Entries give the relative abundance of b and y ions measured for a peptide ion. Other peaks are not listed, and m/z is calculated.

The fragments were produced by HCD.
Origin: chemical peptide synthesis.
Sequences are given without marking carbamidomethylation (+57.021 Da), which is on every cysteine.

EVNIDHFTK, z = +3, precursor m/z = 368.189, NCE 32
147.113 ... 820 y1 / 229.118 ... 110 b2 / 248.160 ... 480 y2 / 266.648 ... 390 y4²⁺
324.161 ... 590 y5²⁺ / 343.161 ... 50 b3 / 380.703 ... 270 y6²⁺ / 395.229 ... 830 y3
437.725 ... 100 y7²⁺ / 532.288 ... 670 y4 / 647.315 ... 1000 y5 / 760.399 ... 140 y6
874.442 ... 40 y7

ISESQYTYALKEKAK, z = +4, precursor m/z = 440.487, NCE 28
147.113 ... 130 y1 / 201.123 ... 190 b2 / 218.150 ... 100 y2 / 302.195 ... 30 y5²⁺
317.527 ... 50 y8³⁺ / 330.166 ... 80 b3 / 346.245 ... 70 y3 / 351.210 ... 50 y9³⁺
358.737 ... 100 y6²⁺ / 394.255 ... 360 y7²⁺ / 405.564 ... 40 y10³⁺ / 417.198 ... 140 b4
475.287 ... 120 y4 / 475.787 ... 800 y8²⁺ / 514.600 ... 20 b13³⁺ / 526.311 ... 1000 y9²⁺
538.279 ... 40 b14³⁺ / 545.257 ... 130 b5 / 603.382 ... 200 y5 / 607.843 ... 620 y10²⁺
671.872 ... 40 y11²⁺ / 708.320 ... 20 b6 / 715.388 ... 240 y12²⁺ / 771.396 ... 20 b13²⁺
787.504 ... 160 y7 / 950.567 ... 60 y8 / 1051.615 ... 30 y9 / 1214.678 ... 10 y10

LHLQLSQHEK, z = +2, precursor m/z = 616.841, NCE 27
147.113 ... 40 y1 / 251.150 ... 920 b2 / 276.155 ... 70 y2 / 364.234 ... 320 b3
413.214 ... 80 y3 / 479.267 ... 30 b8²⁺ / 491.769 ... 40 y8²⁺ / 492.293 ... 100 b4
541.273 ... 60 y4 / 543.788 ... 170 b9²⁺ / 560.299 ... 640 y9²⁺ / 605.377 ... 80 b5
628.305 ... 200 y5 / 692.409 ... 30 b6 / 741.389 ... 170 y6 / 820.468 ... 30 b7
869.448 ... 320 y7 / 957.526 ... 60 b8 / 982.532 ... 1000 y8 / 1086.569 ... 30 b9

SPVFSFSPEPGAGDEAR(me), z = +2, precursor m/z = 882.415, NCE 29
185.092 ... 100 b2 / 189.135 ... 20 y1 / 260.172 ... 50 y2 / 284.160 ... 260 b3
389.214 ... 80 y3 / 393.691 ... 30 y8²⁺ / 431.229 ... 190 b4 / 506.738 ... 40 y10²⁺
518.261 ... 110 b5 / 550.254 ... 30 y11²⁺ / 561.263 ... 50 y5 / 665.329 ... 70 b6
689.321 ... 40 y7 / 740.839 ... 30 y14²⁺ / 752.361 ... 120 b7 / 786.374 ... 410 y8
915.417 ... 40 y9 / 978.457 ... 50 b9 / 1012.469 ... 1000 y10 / 1099.501 ... 550 y11
1246.570 ... 260 y12 / 1333.602 ... 310 y13 / 1480.670 ... 150 y14 / 1579.739 ... 20 y15

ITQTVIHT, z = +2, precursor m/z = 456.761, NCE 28
215.139 ... 650 b2 / 257.124 ... 820 y2 / 343.198 ... 110 b3 / 349.695 ... 90 y6²⁺
370.208 ... 270 y3 / 400.219 ... 280 y7²⁺ / 469.277 ... 270 y4 / 570.325 ... 760 y5
698.383 ... 730 y6 / 799.431 ... 1000 y7

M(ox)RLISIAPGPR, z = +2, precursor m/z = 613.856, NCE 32
175.119 ... 250 y1 / 272.172 ... 100 y2 / 304.144 ... 200 b2 / 426.246 ... 550 y4
497.283 ... 400 y5 / 530.312 ... 50 b4 / 540.338 ... 350 y10²⁺ / 610.367 ... 300 y6
697.399 ... 1000 y7 / 730.428 ... 150 b6 / 801.465 ... 600 b7 / 810.483 ... 700 y8
923.567 ... 1000 y9 / 955.539 ... 100 b9

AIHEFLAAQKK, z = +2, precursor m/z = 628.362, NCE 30
147.113 ... 90 y1 / 185.128 ... 20 b2 / 275.208 ... 90 y2 / 322.187 ... 230 b3
403.266 ... 30 y3 / 451.230 ... 150 b4 / 474.303 ... 60 y4 / 536.301 ... 1000 y9²⁺
545.341 ... 90 y5 / 592.843 ... 70 y10²⁺ / 598.298 ... 110 b5 / 658.425 ... 90 y6
711.382 ... 90 b6 / 782.420 ... 90 b7 / 805.493 ... 270 y7 / 853.457 ... 80 b8
934.536 ... 320 y8 / 981.515 ... 70 b9 / 1071.595 ... 110 y9

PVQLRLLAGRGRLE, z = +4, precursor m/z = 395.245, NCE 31
197.128 ... 215 b2 / 315.688 ... 15 y5²⁺ / 325.187 ... 92 b3 / 380.904 ... 154 y10³⁺
417.246 ... 31 y3 / 418.598 ... 369 y11³⁺ / 436.259 ... 31 y8²⁺ / 438.271 ... 46 b4
461.284 ... 1000 y12³⁺ / 492.801 ... 62 y9²⁺ / 494.307 ... 815 y13³⁺ / 570.852 ... 369 y10²⁺
627.394 ... 338 y11²⁺ / 691.423 ... 108 y12²⁺

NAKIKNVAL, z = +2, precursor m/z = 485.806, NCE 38
132.102 ... 1000 y1 / 186.087 ... 520 b2 / 203.139 ... 750 y2 / 314.182 ... 390 b3
335.206 ... 300 b6²⁺ / 384.740 ... 140 b7²⁺ / 393.266 ... 70 y7²⁺ / 416.250 ... 30 y4
420.259 ... 70 b8²⁺ / 427.266 ... 730 b4 / 428.784 ... 40 y8²⁺ / 544.345 ... 310 y5
555.361 ... 340 b5 / 657.429 ... 170 y6 / 669.404 ... 230 b6 / 768.473 ... 120 b7
785.524 ... 190 y7 / 839.510 ... 50 b8 / 856.561 ... 30 y8